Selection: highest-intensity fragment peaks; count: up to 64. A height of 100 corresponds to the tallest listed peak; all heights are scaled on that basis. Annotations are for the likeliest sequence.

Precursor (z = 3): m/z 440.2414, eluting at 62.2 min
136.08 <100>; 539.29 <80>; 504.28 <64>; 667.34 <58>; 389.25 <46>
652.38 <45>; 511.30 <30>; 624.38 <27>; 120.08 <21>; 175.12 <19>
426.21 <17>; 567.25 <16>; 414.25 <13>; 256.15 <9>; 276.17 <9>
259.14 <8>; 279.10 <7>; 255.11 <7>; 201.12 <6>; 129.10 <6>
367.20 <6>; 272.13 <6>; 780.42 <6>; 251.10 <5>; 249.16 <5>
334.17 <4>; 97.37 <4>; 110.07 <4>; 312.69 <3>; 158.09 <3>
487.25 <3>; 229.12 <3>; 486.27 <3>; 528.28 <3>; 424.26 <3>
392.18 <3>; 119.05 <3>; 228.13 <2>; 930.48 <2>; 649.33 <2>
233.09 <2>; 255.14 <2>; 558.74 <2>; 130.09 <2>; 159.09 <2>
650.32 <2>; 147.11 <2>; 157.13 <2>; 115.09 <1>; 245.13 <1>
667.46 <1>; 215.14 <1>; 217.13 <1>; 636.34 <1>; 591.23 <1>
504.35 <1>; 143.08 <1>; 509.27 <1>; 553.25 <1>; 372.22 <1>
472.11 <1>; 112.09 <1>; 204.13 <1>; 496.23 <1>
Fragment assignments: 136.08 [imm. Y], 539.29 [b5], 504.28 [y4], 667.34 [y5], 389.25 [y3], 652.38 [b6], 511.30 [a5], 624.38 [a6], 175.12 [y1], 426.21 [b4], 276.17 [y2], 259.14 [y2-NH3], 279.10 [YD internal], 255.11 [b2-NH3], 201.12 [DL-CO internal], 272.13 [b2], 780.42 [y6], 251.10 [YD-CO internal], 334.17 [y5^2], 158.09 [y1-NH3], 487.25 [y4-NH3], 229.12 [DL internal], 486.27 [y4-H2O], 424.26 [RPGL internal], 392.18 [LYD internal], 649.33 [y5-H2O], 650.32 [y5-NH3], 215.14 [LT internal], 372.22 [y3-NH3], 112.09 [imm. R-NH3]
Interpretation: DRPGLLYDLTR, 99%
Modified residues: none
Elemental formula: C58H95N17O18
Monoisotopic mass: 1317.7041 Da
Mass error: -1.3 ppm
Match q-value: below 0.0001
Observed mass: 1317.702 Da
Residues whose order the peaks leave open: D1-R2, P3-G4

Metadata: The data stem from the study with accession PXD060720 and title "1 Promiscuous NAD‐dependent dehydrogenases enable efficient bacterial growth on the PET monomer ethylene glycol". The sample comes from Paracoccus denitrificans SD1. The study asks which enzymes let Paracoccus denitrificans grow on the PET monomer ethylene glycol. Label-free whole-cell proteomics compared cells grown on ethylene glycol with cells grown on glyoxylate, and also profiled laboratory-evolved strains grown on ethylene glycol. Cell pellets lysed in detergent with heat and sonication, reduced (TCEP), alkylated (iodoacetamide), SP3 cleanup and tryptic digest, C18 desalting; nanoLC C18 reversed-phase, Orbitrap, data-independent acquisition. Sample details: material: cells. Proteolysis: trypsin. Measured on Orbitrap Exploris 480 (HCD).